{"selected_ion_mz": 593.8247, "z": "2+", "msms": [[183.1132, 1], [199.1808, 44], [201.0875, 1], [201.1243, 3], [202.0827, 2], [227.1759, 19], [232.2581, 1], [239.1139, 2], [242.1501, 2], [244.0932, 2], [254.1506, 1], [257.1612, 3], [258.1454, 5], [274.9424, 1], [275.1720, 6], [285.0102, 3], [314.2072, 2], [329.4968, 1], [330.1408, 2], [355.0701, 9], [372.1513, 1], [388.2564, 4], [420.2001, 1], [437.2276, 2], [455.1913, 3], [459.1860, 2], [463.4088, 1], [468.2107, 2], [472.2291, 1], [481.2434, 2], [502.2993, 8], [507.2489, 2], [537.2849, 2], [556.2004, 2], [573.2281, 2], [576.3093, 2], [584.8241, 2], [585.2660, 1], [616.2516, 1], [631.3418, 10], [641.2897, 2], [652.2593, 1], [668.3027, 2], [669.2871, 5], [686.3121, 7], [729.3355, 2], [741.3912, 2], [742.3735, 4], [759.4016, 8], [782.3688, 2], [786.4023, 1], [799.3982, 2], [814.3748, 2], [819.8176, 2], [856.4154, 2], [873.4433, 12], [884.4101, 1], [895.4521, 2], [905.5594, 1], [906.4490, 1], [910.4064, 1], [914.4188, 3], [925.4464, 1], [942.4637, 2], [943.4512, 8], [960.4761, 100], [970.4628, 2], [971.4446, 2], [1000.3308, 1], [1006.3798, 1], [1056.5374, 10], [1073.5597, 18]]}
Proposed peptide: ILSNQENIQK, 0.99
Error: -0.4 ppm; Cleavages seen: 8 of 9; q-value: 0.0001; Protein match: Protein PTI1 (PTI1, P39927); Residues: 210-219; Organism: Saccharomyces cerevisiae; Observed mass: 1185.635 Da; Stretches of unproven order: Q9-K10
Peak assignments: LS-H2O internal at 183.11 | a2 at 199.18 | LS internal at 201.12 | SN internal at 202.08 | b2 at 227.18 | IQ internal at 242.15 | EN internal at 244.09 | y2-H2O at 257.16 | y2-NH3 at 258.15 | y2 at 275.17 | b3 at 314.21 | SNQ internal at 330.14 | NQE internal at 372.15 | y3 at 388.26 | y7^2+ at 437.23 | SNQE internal at 459.19 | y8-NH3^2+ at 472.23 | y4 at 502.30 | y9^2+ at 537.28 | precursor-H2O^2+ at 584.82 | y5 at 631.34 | y6-H2O at 741.39 | y6-NH3 at 742.37 | y6 at 759.40 | b7-NH3 at 782.37 | b7 at 799.40 | y7-NH3 at 856.42 | y7 at 873.44 | b8-NH3 at 895.45 | y8-H2O at 942.46 | y8-NH3 at 943.45 | y8 at 960.48 | y9-NH3 at 1056.54 | y9 at 1073.56

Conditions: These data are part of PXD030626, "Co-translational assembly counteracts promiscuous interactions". Sample organism: Saccharomyces cerevisiae. Experimental condition: material: affinity pull-down eluate. The proteins had been digested by trypsin. Recorded on Orbitrap Fusion Lumos. Multiply charged fragments may be listed at their singly charged m/z, since the data were charge-deconvoluted.